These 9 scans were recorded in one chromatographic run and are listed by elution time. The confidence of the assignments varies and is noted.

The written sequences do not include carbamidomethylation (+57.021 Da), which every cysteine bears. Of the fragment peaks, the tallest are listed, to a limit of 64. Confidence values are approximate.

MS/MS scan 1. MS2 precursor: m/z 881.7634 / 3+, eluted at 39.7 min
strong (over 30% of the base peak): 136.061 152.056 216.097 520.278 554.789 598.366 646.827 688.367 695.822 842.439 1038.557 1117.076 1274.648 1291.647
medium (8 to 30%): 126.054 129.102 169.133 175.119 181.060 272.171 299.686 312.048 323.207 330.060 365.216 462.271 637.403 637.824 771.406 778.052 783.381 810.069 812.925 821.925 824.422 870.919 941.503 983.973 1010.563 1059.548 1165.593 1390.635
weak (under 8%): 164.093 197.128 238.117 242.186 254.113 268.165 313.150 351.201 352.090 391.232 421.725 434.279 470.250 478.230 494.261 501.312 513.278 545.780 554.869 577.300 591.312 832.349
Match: SQPPPVAPEPGPVPSS[+79.9663]PSQEPPTKR, fair, 80%; or SQPPPVAPEPGPVPS[+79.9663]SPSQEPPTKR, speculative, 10%
The doubt is over which residue is modified.
From protein: UBX domain-containing protein 1 (UBXN1, Q04323)
Observed mass: 2642.268 Da
Assignments for the first candidate: y1 (175.12); b2 (216.10); internal PVA (268.17); y5^2 (299.69); b3 (313.15); internal PGPV (351.20); internal PSS[+79.9663] (352.09); internal PPVA (365.22); internal PPPV (391.23); internal PPPVA (462.27); internal PEPGP (478.23); internal PVAPE (494.26); y4 (501.31); y9^2 (520.28); y10-H3PO4^2 (554.79); internal PEPGPV (577.30); internal PPVAPE (591.31); y5 (598.37); y12-H3PO4^2 (646.83); y12^2 (695.82); y23^3 (810.07); y16-H3PO4^2 (821.93); y16^2 (870.92); y18^2 (983.97); y22-H3PO4^2 (1117.08); y12 (1390.64)

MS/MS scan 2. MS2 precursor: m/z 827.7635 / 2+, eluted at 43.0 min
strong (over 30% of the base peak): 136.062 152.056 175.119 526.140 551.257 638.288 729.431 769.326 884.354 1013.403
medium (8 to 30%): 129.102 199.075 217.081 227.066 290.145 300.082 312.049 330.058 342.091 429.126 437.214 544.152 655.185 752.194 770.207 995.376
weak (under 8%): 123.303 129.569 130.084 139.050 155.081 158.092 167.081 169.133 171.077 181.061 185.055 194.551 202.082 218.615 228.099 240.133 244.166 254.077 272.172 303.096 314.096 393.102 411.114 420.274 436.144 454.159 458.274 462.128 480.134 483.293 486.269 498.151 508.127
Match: EDDS[+79.9663]DEDMSNFDR, firm, 99%
PTMs: phosphorylation on S4
From protein: Prostaglandin E synthase 3 (PTGES3, Q15185)
Observed mass: 1653.512 Da
Assignments: y1-NH3 (158.09); y1 (175.12); internal SN (202.08); a2 (217.08); b2-H2O (227.07); y2 (290.15); b3-H2O (342.09); b4-H3PO4 (429.13); y3 (437.21); b5-H3PO4 (544.15); y4 (551.26); y5 (638.29); y6 (769.33); y7 (884.35); y8 (1013.40)

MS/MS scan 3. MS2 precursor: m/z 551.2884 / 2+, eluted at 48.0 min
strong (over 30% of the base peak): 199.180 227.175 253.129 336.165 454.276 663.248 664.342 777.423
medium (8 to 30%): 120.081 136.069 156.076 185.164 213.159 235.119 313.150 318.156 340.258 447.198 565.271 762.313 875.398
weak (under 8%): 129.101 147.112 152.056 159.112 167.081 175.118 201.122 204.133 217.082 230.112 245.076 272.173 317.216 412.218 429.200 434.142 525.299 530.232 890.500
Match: ILIVTQT[+79.9663]PH, firm, 99%
PTMs: phosphorylation on T7
From protein: La-related protein 1 (LARP1, Q6PKG0)
Observed mass: 1100.562 Da
Assignments: y1 (156.08); internal IV-CO (185.16); a2 (199.18); internal VT (201.12); internal IV (213.16); b2 (227.18); internal TQ (230.11); y2-H2O (235.12); y2 (253.13); y3-H3PO4 (336.17); b3 (340.26); y7-H2O^2 (429.20); y3 (434.14); y5-H3PO4 (565.27); y5 (663.25); y6-H3PO4 (664.34); y6 (762.31); y7-H3PO4 (777.42); y7 (875.40); y8-H3PO4 (890.50)

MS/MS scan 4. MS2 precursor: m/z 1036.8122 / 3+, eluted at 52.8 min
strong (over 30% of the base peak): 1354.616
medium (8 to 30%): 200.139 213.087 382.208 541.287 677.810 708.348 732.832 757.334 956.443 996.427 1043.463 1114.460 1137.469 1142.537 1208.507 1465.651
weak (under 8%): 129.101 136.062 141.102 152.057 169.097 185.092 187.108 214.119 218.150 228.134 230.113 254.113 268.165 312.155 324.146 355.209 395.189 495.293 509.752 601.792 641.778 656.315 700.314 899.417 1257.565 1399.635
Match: SPS[+79.9663]PTVHASSTPAVNIQPDVSGGWDWHAK, fair, 65%; or SPSPTVHAS[+79.9663]STPAVNIQPDVSGGWDWHAK, speculative, 10%; or SPSPTVHASST[+79.9663]PAVNIQPDVSGGWDWHAK, speculative, 10%; or SPSPTVHASS[+79.9663]TPAVNIQPDVSGGWDWHAK, speculative, 5%
The doubt is over which residue is modified.
From protein: Auxilin (DNAJC6, O75061)
Observed mass: 3107.415 Da
Assignments for the first candidate: y1-H2O (129.10); internal PA-CO (141.10); internal PA (169.10); b2 (185.09); internal VS (187.11); y2-H2O (200.14); internal PD (213.09); internal VN (214.12); y2 (218.15); internal NI (228.13); b3-H3PO4 (254.11); internal PAV (268.17); internal PDV (312.16); internal WH (324.15); y3 (355.21); internal PAVN (382.21); internal PAVNI (495.29); y4 (541.29); b13-H3PO4^2 (601.79); b13-H2O^2 (641.78); y5 (656.32); y12^2 (677.81); b14^2 (700.31); b15-H3PO4^2 (708.35); y13-H2O^2 (732.83); b15^2 (757.33); y7 (899.42); y8 (956.44); y9 (1043.46); b11-H2O (1114.46); y10 (1142.54); y11 (1257.57); y12 (1354.62); b14 (1399.64); y13-NH3 (1465.65)

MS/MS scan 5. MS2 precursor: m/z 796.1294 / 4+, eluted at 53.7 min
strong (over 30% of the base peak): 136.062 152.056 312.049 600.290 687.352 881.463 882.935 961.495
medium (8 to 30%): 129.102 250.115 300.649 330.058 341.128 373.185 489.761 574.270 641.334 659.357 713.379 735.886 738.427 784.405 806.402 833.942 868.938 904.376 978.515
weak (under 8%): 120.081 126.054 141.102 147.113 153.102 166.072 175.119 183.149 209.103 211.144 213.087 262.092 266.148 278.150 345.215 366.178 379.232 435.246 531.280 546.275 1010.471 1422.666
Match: LSEHS[+79.9663]GPPIVIRDSPVPCT[+79.9663]PPALPPCAR via the M+1 peak, speculative, 35%; or LS[+79.9663]EHSGPPIVIRDSPVPCT[+79.9663]PPALPPCAR via the M+1 peak, speculative, 30%; or LSEHSGPPIVIRDS[+79.9663]PVPCT[+79.9663]PPALPPCAR via the M+1 peak, speculative, 25%
The doubt is over which residue is modified.
From protein: Uncharacterized protein C15orf39 (C15orf39, Q6ZRI6)
Observed mass: 3180.488 Da (M+1 peak)
Assignments for the first candidate: y1 (175.12); internal PPA (266.15); y5^2 (300.65); internal PPAL (379.23); y9^2 (489.76); y10-H3PO4^2 (531.28); y5 (600.29); y6 (713.38); b14-H3PO4^2 (735.89); y7 (784.41); b16-H3PO4^2 (833.94); y8 (881.46); b16^2 (882.94); y9-NH3 (961.50); y9 (978.52)

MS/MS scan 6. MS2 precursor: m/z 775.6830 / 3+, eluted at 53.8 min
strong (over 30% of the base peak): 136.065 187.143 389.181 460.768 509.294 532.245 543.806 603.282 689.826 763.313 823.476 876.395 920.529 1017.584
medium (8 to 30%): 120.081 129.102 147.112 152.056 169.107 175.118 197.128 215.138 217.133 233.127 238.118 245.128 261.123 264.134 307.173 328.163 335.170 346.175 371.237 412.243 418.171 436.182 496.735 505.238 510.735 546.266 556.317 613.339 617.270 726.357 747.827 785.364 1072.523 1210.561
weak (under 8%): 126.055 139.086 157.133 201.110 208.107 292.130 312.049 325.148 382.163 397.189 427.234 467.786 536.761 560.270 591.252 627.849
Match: TIPYQPMPASS[+79.9663]PVICAGGQDR, fair, 65%; or TIPYQPMPAS[+79.9663]SPVICAGGQDR, speculative, 20%
The doubt is over which residue is modified.
From protein: Poly(rC)-binding protein 1 (PCBP1, Q15365)
Observed mass: 2324.027 Da
Assignments for the first candidate: y1 (175.12); a2 (187.14); b2-H2O (197.13); b2 (215.14); y4^2 (238.12); y7^2 (382.16); internal PYQ (389.18); internal PMPA (397.19); y5 (532.25); y10^2 (536.76); y6 (603.28); internal PYQPM (617.27); y14^2 (747.83); y7 (763.31); y8 (876.40); y10 (1072.52)

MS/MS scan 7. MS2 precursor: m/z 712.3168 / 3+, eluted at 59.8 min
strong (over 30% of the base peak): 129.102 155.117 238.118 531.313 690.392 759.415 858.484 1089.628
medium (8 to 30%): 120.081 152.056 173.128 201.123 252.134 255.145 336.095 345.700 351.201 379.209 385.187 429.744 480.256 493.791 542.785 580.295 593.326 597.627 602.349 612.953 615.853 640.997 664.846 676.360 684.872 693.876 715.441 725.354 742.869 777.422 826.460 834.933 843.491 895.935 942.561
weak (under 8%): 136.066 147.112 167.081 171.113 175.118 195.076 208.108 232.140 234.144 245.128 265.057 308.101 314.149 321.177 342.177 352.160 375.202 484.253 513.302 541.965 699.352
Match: ISS[+79.9663]GKSS[+79.9663]PFKVS[+79.9663]PLTFGR, good, 85%; or IS[+79.9663]SGKSS[+79.9663]PFKVS[+79.9663]PLTFGR, speculative, 5%
The doubt is over which residue is modified.
PTMs: phosphorylation on S3, phosphorylation on S7 and phosphorylation on S12
From protein: Caveolae-associated protein 2 (CAVIN2, O95810)
Observed mass: 2133.929 Da
Assignments for the first candidate: imm. F (120.08); a2 (173.13); y1 (175.12); b2 (201.12); y2 (232.14); y6^2 (345.70); y3 (379.21); y8-H3PO4^2 (429.74); y4 (480.26); y9-H3PO4^2 (493.79); y9^2 (542.79); y11-H3PO4^2 (615.85); y11^2 (664.85); y6 (690.39); y12-H3PO4^2 (699.35); y13-H3PO4^2 (742.87); y7-H3PO4 (759.42); y8-H3PO4 (858.48)

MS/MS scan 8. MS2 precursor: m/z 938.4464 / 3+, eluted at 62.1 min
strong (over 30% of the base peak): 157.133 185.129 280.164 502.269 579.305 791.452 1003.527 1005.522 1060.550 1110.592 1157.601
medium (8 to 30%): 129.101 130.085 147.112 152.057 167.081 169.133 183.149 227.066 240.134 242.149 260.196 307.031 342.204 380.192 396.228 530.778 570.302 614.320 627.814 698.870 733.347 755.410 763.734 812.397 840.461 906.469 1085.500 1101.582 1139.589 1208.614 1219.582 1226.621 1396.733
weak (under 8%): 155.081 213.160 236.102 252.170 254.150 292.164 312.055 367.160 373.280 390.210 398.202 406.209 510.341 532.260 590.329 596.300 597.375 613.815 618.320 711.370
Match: AIGS[+79.9663]S[+79.9663]PLGSGEGLLGLSPGPN[+0.9840]GHSHLLK, fair, 75%
Observed mass: 2812.317 Da
Assignments: y1-H2O (129.10); y1-NH3 (130.09); y1 (147.11); internal PG (155.08); a2 (157.13); b2 (185.13); b3 (242.15); y2 (260.20); internal PGPN[+0.9840] (367.16); y3 (373.28); y7^2 (396.23); y9^2 (502.27); y4 (510.34); y10^2 (530.78); y11-H2O^2 (570.30); y11^2 (579.31); y5 (597.38); y12-H2O^2 (613.82); y14-H2O^2 (698.87); y15-H2O^2 (755.41); y7 (791.45); y17-H2O^2 (840.46); y8 (906.47); y9 (1003.53); y21-H2O^2 (1005.52); y10 (1060.55); y23-H2O^2 (1110.59); y11-H2O (1139.59); y11 (1157.60); y12-H2O (1226.62); y14-H2O (1396.73)

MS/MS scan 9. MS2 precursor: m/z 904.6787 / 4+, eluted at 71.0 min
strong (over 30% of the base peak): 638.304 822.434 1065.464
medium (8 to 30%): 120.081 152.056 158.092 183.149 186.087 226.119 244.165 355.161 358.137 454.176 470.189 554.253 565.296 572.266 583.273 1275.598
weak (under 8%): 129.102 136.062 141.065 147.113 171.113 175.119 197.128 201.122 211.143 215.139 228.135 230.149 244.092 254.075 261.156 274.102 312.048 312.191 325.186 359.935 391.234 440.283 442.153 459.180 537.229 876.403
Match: NAGDTLPQEDLPLTKPEMFENPLY[+79.9663]GSLSSFPK, good, 90%
PTMs: phosphorylation on Y24
From protein: Phosphatidylinositol 3,4,5-trisphosphate 5-phosphatase 1 (INPP5D, Q92835)
Observed mass: 3614.686 Da
Assignments: imm. F (120.08); y1-H2O (129.10); y1 (147.11); a2 (158.09); internal LP-CO (183.15); b2 (186.09); internal TL-H2O (197.13); internal SL (201.12); internal LP (211.14); internal TL (215.14); internal PQ (226.12); internal TK (230.15); internal EN (244.09); y2 (244.17); internal GDT (274.10); internal TLP (312.19); internal NPL (325.19); internal PQE (355.16); b4 (358.14); y3 (391.23); internal PLTK (440.28); b5-NH3 (442.15); internal PLY[+79.9663] (454.18); b5 (459.18); internal PQED (470.19); b6-H2O (554.25); y5 (565.30); b6 (572.27); internal PQEDL (583.27); y11^2 (638.30); y8 (822.43); y9 (1065.46); y11 (1275.60)

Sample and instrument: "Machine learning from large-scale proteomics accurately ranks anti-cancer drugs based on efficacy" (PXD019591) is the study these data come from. In terms of species, the sample is from Homo sapiens. The sample: material: cancer cell line. enzyme=trypsin. Data acquired on Q Exactive Plus.